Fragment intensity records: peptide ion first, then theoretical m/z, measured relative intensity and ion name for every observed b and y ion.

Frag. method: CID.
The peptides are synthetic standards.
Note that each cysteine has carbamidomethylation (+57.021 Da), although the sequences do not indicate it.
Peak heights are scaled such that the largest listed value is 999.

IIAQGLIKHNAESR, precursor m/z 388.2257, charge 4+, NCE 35
175.119 = 3 "y1",
196.100 = 1 "y3^2",
227.175 = 234 "b2",
231.619 = 1 "y4^2",
262.151 = 32 "y2",
281.147 = 2 "y7^3",
288.640 = 7 "y5^2",
298.213 = 4 "b3",
325.543 = 1 "b9^3",
356.537 = 6 "y9^3",
357.170 = 10 "y6^2",
363.557 = 14 "b10^3",
375.544 = 23 "y10^3",
391.194 = 4 "y3",
418.230 = 48 "y11^3",
419.281 = 3 "b8^2",
421.217 = 19 "y7^2",
426.271 = 1 "b4",
430.251 = 140 "b12^3",
441.909 = 26 "y12^3",
459.261 = 2 "b13^3",
462.231 = 13 "y4",
477.759 = 74 "y8^2",
479.604 = 999 "y13^3",
483.293 = 27 "b5",
487.811 = 9 "b9^2",
534.301 = 16 "y9^2",
544.832 = 6 "b10^2",
562.812 = 309 "y10^2",
576.274 = 11 "y5",
580.351 = 2 "b11^2",
596.377 = 3 "b6",
626.841 = 29 "y11^2",
662.360 = 12 "y12^2",
709.461 = 1 "b7",
713.333 = 5 "y6",
837.556 = 1 "b8",
841.427 = 1 "y7",
954.512 = 1 "y8"

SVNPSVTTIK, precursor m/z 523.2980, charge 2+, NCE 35
187.108 = 159 "b2",
260.197 = 6 "y2",
281.184 = 2 "y5^2",
301.151 = 157 "b3",
324.700 = 1 "y6^2",
361.245 = 13 "y3",
373.226 = 26 "y7^2",
398.203 = 6 "b4",
430.248 = 999 "y8^2",
462.292 = 40 "y4",
479.782 = 14 "y9^2",
485.235 = 6 "b5",
561.361 = 9 "y5",
584.304 = 14 "b6",
648.393 = 21 "y6",
685.352 = 9 "b7",
745.445 = 547 "y7",
786.399 = 4 "b8",
859.488 = 746 "y8",
899.483 = 10 "b9",
958.557 = 1 "y9"

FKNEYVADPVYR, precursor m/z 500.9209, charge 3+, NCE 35
175.119 = 9 "y1",
219.129 = 6 "y3^2",
260.132 = 2 "b4^2",
267.655 = 720 "y4^2",
276.171 = 21 "b2",
325.169 = 274 "y5^2",
338.182 = 91 "y2",
341.663 = 59 "b5^2",
360.687 = 147 "y6^2",
390.214 = 11 "b3",
391.198 = 406 "b6^2",
410.222 = 79 "y7^2",
426.716 = 410 "b7^2",
437.251 = 82 "y3",
484.230 = 999 "b8^2",
491.753 = 91 "y8^2",
519.256 = 31 "b4",
532.756 = 35 "b9^2",
534.303 = 921 "y4",
556.275 = 4 "y9^2",
582.290 = 24 "b10^2",
613.296 = 21 "y10^2",
649.330 = 455 "y5",
663.822 = 25 "b11^2",
677.344 = 6 "y11^2",
682.320 = 124 "b5",
720.367 = 456 "y6",
781.388 = 237 "b6",
819.436 = 31 "y7",
852.425 = 124 "b7",
967.452 = 172 "b8",
982.499 = 1 "y8",
1064.505 = 1 "b9"